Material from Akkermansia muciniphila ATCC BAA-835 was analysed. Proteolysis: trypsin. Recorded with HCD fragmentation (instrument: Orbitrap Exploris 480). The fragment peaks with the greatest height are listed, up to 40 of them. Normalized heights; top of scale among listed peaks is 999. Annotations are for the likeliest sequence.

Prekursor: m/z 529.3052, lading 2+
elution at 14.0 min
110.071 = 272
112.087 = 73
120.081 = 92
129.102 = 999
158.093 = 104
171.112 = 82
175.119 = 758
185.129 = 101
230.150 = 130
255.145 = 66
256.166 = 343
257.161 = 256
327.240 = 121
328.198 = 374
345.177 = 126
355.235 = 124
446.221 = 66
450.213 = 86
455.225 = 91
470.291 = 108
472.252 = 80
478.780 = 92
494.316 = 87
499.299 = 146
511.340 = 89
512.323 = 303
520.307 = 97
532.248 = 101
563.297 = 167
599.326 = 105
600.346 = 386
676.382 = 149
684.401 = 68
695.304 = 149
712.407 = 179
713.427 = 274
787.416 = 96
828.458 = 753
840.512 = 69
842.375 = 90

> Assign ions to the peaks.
{"175.12": "y1", "499.30": "y5", "600.35": "y6", "713.43": "y7", "828.46": "y8", "478.78": "y9 2+", "230.15": "b2", "345.18": "b3", "158.09": "y1-NH3", "255.15": "y2-NH3", "112.09": "imm. R-NH3"}

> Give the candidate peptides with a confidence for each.
* TKDITGGLPR (0.99)